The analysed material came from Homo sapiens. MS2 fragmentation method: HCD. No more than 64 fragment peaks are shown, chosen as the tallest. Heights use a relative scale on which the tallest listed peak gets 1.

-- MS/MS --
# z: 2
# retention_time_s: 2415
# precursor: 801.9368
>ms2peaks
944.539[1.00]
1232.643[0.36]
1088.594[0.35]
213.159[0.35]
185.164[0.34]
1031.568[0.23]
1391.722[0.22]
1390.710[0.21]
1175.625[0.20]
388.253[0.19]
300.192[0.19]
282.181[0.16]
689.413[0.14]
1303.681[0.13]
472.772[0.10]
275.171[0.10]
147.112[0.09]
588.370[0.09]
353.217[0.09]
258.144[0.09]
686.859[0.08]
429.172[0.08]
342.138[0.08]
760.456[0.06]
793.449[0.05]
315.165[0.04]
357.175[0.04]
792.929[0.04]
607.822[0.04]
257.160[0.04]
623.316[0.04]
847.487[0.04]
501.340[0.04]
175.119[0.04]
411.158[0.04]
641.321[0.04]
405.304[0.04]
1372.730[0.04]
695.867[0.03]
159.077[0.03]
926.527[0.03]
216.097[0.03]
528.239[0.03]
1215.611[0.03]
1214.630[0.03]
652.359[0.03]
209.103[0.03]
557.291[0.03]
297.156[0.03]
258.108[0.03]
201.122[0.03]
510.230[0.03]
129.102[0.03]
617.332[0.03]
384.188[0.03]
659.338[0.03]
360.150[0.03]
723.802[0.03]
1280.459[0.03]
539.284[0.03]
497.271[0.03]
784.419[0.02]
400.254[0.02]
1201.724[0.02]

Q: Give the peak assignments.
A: y1 at 147.112 | y2 at 275.171 | y3 at 388.253 | y4 at 501.340 | y5 at 588.370 | y6 at 689.413 | y7 at 760.456 | y8 at 847.487 | y9 at 944.539 | y9++ at 472.772 | y10 at 1031.568 | y11 at 1088.594 | y12 at 1175.625 | y13 at 1232.643 | y14 at 1303.681 | y15 at 1390.710 | y15++ at 695.867 | b2 at 213.159 | b3 at 300.192 | b8 at 659.338 | b14 at 1215.611 | y1-H2O at 129.102 | y2-H2O at 257.160 | y2-NH3 at 258.144 | y9-H2O at 926.527 | y13-H2O at 1214.630 | y13-H2O++ at 607.822 | y15-H2O++ at 686.859 | b3-H2O at 282.181 | b4-H2O at 353.217 | b6-H2O at 497.271 | b8-H2O at 641.321 | a2 at 185.164 | parent-H2O++ at 792.929 | SA internal at 159.077 | LS internal at 201.122 | SAG internal at 216.097 | PSAT internal at 357.175 | PSATSI internal at 557.291 | y15 iso1 at 1391.722

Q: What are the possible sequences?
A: VLSAGSGSPSATSILQK
Confidence: almost certain

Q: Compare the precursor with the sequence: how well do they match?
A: Compared with the calculated m/z (801.9385), the error amounts to -2.1 ppm.

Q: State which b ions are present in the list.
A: b2, b3, b8 and b14.